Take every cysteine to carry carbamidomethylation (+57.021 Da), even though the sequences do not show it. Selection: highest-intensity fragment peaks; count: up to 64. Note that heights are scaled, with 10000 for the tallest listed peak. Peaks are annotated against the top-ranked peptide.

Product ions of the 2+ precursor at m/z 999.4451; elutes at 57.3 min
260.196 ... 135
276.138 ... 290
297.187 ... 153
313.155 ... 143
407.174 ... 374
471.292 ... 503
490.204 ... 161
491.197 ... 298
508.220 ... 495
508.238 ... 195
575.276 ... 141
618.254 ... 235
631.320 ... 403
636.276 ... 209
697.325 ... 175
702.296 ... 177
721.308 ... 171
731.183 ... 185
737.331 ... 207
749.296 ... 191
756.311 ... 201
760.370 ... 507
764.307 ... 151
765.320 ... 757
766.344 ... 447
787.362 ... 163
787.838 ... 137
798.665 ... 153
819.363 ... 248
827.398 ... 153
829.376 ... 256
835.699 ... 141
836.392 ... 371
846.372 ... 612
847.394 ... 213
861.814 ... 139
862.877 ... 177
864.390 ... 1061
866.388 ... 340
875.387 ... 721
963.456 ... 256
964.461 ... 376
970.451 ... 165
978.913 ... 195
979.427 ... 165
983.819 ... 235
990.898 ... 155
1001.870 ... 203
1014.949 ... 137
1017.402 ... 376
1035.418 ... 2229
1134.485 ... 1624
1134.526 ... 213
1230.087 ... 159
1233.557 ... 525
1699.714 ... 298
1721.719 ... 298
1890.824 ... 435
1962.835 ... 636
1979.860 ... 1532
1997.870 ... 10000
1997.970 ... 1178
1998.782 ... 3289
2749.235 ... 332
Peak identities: 260.196 y2, 407.174 b3, 471.292 y4, 490.204 b4-H2O, 491.197 b4-NH3, 508.220 b4, 631.320 y5, 636.276 b5, 760.370 y6, 765.320 b6, 787.838 y13-NH3^2, 836.392 a7, 846.372 b7-H2O, 864.390 b7, 875.387 y7, 963.456 b8, 1017.402 y8-H2O, 1035.418 y8, 1134.485 y9, 1233.557 y10, 1997.870 precursor
ID: FQMTQEVVCDECPNIK
Estimated probability: 99%
Mods: only the fixed ones | Error: +3.2 ppm | Explained intensity: 59%

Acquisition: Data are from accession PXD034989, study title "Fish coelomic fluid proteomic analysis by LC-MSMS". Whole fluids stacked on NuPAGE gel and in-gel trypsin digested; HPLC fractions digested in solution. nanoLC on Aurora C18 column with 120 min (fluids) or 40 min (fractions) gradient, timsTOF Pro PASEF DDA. The proteins were cleaved with trypsin. Analysis was carried out on timsTOF Pro.